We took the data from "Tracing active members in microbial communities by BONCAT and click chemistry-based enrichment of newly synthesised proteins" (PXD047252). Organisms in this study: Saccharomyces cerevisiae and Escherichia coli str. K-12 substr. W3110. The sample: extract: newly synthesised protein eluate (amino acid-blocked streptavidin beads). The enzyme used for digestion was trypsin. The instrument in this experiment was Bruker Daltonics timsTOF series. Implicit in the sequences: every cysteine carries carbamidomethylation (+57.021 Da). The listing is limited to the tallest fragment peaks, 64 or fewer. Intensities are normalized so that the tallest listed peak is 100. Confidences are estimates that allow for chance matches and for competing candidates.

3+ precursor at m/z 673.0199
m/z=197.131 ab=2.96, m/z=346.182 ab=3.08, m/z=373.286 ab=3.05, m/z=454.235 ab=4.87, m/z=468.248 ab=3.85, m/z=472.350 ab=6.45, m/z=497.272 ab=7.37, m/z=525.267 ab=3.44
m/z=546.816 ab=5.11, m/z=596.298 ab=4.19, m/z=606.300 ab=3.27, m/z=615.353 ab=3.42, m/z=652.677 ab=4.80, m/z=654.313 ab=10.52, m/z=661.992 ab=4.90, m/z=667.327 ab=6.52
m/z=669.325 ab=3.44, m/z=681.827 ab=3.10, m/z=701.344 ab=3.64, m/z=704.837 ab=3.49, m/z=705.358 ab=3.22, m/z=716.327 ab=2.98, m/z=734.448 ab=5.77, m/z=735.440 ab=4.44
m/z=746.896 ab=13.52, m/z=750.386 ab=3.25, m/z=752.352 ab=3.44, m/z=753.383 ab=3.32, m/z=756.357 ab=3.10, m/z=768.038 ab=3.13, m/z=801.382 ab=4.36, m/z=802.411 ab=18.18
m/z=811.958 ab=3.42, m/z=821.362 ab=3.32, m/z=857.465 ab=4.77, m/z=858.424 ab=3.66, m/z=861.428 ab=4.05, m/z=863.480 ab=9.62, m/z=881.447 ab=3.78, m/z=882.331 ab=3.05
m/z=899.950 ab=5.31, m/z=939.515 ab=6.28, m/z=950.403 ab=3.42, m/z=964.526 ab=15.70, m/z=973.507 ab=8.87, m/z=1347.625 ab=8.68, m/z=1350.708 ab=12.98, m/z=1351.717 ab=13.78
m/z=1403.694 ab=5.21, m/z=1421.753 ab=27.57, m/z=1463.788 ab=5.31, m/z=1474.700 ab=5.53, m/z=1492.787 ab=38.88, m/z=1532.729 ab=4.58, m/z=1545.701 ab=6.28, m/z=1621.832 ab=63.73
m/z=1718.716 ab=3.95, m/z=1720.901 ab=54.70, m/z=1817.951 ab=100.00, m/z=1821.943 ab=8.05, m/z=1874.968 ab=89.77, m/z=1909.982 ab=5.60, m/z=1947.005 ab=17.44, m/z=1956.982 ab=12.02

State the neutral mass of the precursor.
It is 2016.038 Da, since (m/z − 1.00728) × 3 gives that value.

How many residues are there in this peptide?
Peptide length = 19 residues.

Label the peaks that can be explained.
373.286 [y3+]; 468.248 [internal PVEAA]; 472.350 [y4+]; 497.272 [a6+]; 525.267 [b6+]; 546.816 [y9++]; 596.298 [b7+]; 734.448 [y6+]; 746.896 [y13++]; 802.411 [y14-H2O++]; 863.480 [y7+]; 964.526 [y8+]; 973.507 [y18++]; 1350.708 [y11+]; 1351.717 [y11+ isotope]; 1421.753 [y12+]; 1492.787 [y13+]; 1545.701 [b15+]; 1621.832 [y14+]; 1720.901 [y15+]; 1817.951 [y16+]; 1874.968 [y17+]

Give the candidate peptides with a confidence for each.
AAGPVEAAEEKTEFDVILK
Estimated confidence: near certain, 99%
Competing matches: none